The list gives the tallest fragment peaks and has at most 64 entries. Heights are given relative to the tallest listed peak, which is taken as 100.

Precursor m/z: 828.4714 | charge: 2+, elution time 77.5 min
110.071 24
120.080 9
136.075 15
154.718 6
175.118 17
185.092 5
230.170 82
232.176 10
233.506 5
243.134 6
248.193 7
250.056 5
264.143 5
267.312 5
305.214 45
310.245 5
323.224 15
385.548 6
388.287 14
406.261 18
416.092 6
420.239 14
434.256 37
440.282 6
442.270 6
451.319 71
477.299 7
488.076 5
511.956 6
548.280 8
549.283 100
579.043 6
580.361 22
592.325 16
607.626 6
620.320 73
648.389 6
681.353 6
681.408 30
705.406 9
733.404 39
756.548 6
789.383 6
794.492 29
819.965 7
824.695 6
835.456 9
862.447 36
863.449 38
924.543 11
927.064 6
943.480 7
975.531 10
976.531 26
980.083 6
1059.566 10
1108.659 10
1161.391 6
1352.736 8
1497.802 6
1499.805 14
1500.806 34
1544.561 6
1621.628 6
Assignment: [TMTpro]-EDALELTEK[TMTpro] (confidence 0.99)
Chemical formula: C60[13C]14H124N12[15N]4O25
Monoisotopic mass: 1654.9275 Da
Backbone bonds with an ion: 8 of 8
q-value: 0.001
Species: Mus musculus
Neutral mass: 1654.928 Da
Ions assigned: {"b2": 549.283, "b3": 620.320, "y1": 451.319, "whole tag": 305.214, "b4": 733.404, "b5 M+1": 863.449, "b1": 434.256, "b5": 862.447, "y3": 681.408, "y4": 794.492, "y2": 580.361, "a1": 406.261, "a3": 592.325, "b6": 975.531, "a4": 705.406, "internal LE": 243.134}

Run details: Species sampled: Mus musculus. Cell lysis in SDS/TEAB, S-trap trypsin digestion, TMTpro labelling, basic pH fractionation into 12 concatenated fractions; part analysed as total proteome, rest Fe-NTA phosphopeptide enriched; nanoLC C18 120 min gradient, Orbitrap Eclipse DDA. For digestion, trypsin was used.